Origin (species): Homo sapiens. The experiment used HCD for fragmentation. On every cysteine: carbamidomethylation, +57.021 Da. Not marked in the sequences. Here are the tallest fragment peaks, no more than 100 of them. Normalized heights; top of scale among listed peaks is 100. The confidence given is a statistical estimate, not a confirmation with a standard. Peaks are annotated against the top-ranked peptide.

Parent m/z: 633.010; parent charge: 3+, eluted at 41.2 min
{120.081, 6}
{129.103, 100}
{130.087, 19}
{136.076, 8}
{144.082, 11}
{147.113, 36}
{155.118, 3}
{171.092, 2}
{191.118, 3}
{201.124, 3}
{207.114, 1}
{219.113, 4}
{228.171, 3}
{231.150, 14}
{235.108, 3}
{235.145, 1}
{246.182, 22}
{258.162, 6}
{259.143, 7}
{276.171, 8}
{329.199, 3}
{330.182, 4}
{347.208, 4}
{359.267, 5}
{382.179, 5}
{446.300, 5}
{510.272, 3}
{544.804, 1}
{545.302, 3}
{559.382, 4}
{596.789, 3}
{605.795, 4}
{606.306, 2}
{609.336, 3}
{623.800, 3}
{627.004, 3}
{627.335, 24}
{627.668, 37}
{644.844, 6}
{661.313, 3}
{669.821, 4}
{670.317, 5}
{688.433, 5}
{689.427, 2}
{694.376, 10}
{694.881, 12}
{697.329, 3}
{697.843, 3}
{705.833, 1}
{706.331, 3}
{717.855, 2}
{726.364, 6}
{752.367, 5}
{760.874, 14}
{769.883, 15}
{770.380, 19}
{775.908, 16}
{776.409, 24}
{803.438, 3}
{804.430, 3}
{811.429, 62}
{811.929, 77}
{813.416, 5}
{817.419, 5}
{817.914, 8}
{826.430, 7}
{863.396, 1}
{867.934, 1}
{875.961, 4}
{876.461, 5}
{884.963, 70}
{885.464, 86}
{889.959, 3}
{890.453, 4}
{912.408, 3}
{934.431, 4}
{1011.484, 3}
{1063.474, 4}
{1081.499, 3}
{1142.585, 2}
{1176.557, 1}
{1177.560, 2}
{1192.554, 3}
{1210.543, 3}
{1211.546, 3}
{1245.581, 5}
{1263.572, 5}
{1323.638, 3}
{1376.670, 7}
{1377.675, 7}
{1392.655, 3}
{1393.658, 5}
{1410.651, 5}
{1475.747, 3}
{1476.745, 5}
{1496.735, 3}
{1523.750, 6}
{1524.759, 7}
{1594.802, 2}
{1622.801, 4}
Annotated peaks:
| m/z | ion |
|---|---|
| 120.08 | imm(F) |
| 129.10 | y1-H2O+ |
| 130.09 | y1-NH3+ |
| 136.08 | imm(Y) |
| 147.11 | y1+ |
| 191.12 | FA-CO internal |
| 201.12 | LS internal |
| 207.11 | AY-CO internal |
| 219.11 | FA internal |
| 228.17 | y2-H2O+ |
| 235.11 | AY internal |
| 246.18 | y2+ |
| 258.16 | b2-H2O+ |
| 259.14 | b2-NH3+ |
| 276.17 | b2+ |
| 329.20 | b3-H2O+ |
| 330.18 | b3-NH3+ |
| 347.21 | b3+ |
| 359.27 | y3+ |
| 382.18 | FAY internal |
| 446.30 | y4+ |
| 510.27 | b4+ |
| 544.80 | y9++ |
| 559.38 | y5+ |
| 596.79 | b10-NH3++ |
| 609.34 | b5+ |
| 627.00 | precursor-H2O+++ |
| 627.34 | precursor-NH3+++ |
| 627.67 | precursor-NH3+++ M+1 |
| 644.84 | y11++ |
| 661.31 | b11-NH3++ |
| 669.82 | b11++ |
| 670.32 | b11++ M+1 |
| 688.43 | y6+ |
| 694.38 | y12++ |
| 694.88 | y12++ M+1 |
| 717.86 | b12-NH3++ |
| 726.36 | b12++ |
| 760.87 | b13-H2O++ |
| 769.88 | b13++ |
| 770.38 | b13++ M+1 |
| 775.91 | y13++ |
| 776.41 | y13++ M+1 |
| 811.43 | y14++ |
| 811.93 | y14++ M+1 |
| 817.42 | b14-H2O++ |
| 817.91 | b14-NH3++ |
| 826.43 | b14++ |
| 875.96 | b15++ |
| 876.46 | y15-NH3++ |
| 884.96 | y15++ |
| 885.46 | y15++ M+1 |
| 1192.55 | b10-NH3+ |
Possible identities:
1) KFAYVAEREDELSLVK (confidence 99%)
Mods: none; Chemical formula: C86H137N21O27; Source protein: Cytoplasmic protein NCK2 (NCK2, O43639); Protein positions: 119-134; Stretches of unproven order: A6-E7, R8-D10